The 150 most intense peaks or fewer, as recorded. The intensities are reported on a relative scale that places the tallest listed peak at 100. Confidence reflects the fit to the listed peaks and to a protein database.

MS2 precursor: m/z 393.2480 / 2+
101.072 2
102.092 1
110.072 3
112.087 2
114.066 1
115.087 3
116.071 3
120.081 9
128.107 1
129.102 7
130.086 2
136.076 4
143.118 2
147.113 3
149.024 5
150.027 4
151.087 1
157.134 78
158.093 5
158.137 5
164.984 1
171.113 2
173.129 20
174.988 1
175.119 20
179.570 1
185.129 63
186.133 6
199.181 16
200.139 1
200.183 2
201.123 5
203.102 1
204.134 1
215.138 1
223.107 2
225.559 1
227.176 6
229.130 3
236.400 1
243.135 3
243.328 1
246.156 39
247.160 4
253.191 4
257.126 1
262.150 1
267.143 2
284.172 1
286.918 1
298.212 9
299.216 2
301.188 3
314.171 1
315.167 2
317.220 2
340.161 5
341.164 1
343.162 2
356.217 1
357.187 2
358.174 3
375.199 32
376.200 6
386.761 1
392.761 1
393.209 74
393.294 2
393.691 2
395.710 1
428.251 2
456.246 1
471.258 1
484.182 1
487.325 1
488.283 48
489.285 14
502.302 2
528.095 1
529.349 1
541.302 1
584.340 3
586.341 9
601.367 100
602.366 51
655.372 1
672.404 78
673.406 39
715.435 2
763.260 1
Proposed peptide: IALIEAR
Posterior probability: 0.35
Other possibilities: IALLEAR - 0.30; LALLEAR - 0.30
Mass alone cannot separate the I and L versions.
Assignments for the leading candidate:
| m/z | ion |
|---|---|
| 175.119 | y1 |
| 246.156 | y2 |
| 375.199 | y3 |
| 488.283 | y4 |
| 601.367 | y5 |
| 301.188 | y5^2 |
| 672.404 | y6 |
| 185.129 | b2 |
| 298.212 | b3 |
| 158.093 | y1-NH3 |
| 229.130 | y2-NH3 |
| 357.187 | y3-H2O |
| 358.174 | y3-NH3 |
| 471.258 | y4-NH3 |
| 584.340 | y5-NH3 |
| 655.372 | y6-NH3 |
| 157.134 | a2 |
| 199.181 | int. LI-CO |
| 215.138 | int. IE-CO |
| 227.176 | int. LI |
| 243.135 | int. IE |
| 314.171 | int. IEA |
| 356.217 | int. LIE |
| 112.087 | imm R-NH3 |
| 158.137 | a2 isotope |
| 186.133 | b2 isotope |
| 200.183 | int. LI-CO isotope |
| 247.160 | y2 isotope |
| 299.216 | b3 isotope |
| 376.200 | y3 isotope |
| 489.285 | y4 isotope |
| 602.366 | y5 isotope |
| 673.406 | y6 isotope |

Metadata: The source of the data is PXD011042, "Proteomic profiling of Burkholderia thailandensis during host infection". Species in the dataset: Homo sapiens and Burkholderia thailandensis. Sample details: extract: total lysate (input); fraction: gel band 10. Enzyme used for proteolysis: trypsin. Mass spectrometer used: Q Exactive.